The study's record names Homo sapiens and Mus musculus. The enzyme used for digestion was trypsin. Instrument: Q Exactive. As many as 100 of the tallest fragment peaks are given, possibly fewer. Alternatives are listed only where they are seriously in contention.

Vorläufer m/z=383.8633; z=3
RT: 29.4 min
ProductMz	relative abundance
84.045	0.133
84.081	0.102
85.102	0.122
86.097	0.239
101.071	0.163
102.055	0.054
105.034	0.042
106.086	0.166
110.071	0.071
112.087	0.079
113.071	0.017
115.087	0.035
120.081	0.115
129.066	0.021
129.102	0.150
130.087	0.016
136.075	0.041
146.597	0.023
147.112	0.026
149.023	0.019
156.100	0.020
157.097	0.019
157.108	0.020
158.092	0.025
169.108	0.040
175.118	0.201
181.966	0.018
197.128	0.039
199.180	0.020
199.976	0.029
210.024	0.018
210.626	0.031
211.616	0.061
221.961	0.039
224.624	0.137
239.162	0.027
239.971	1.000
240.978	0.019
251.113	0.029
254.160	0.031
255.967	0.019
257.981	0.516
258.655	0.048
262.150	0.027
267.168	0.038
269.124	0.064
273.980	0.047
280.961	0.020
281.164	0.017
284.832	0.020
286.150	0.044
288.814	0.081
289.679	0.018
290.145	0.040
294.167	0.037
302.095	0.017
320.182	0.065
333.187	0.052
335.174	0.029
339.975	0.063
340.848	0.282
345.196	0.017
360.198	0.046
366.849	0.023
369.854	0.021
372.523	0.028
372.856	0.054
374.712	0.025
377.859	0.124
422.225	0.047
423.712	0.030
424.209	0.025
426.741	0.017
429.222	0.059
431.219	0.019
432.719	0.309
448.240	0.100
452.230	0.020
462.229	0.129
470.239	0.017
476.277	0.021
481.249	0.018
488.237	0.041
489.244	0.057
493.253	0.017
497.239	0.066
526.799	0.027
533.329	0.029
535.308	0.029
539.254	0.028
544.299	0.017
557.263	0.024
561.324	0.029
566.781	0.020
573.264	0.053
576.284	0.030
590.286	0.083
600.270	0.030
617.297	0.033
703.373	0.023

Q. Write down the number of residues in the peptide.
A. A total of 9 residues.

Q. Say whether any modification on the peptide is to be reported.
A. No modifications to list.

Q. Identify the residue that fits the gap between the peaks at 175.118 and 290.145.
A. gap=115.027; residue=aspartate (D); residue mass=115.027

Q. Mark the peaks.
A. 175.118 [y1+ +R]; 290.145 [y2+ +D]; 432.719 [y7++]; 288.814 [y7+++]; 340.848 [y8+++ +R]; 286.150 [b2+ +ER]; 470.239 [b4+ +PS]; 557.263 [b5+ +S]; 488.237 [b8++ +FRD]; 157.108 [y1-H2O+]; 158.092 [y1-NH3+]; 429.222 [y3-NH3+]; 576.284 [y4-NH3+]; 423.712 [y7-H2O++]; 424.209 [y7-NH3++]; 269.124 [b2-NH3+]; 452.230 [b4-H2O+]; 539.254 [b5-H2O+]; 102.055 [a1+]; 377.859 [parent-H2O+++]; 84.045 [imm E-H2O]; 112.087 [imm R-NH3]; 120.081 [imm F]

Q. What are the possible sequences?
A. ERPSSFRDR
ID confidence: 0.95
Looks chimeric with: RHQLQEANR, 3+, precursor 384.54. Ions: 294.167 [b2+]; 360.198 [y3+]; 422.225 [b3+]; 489.244 [y4+]; 535.308 [b4+]; 617.297 [y5+]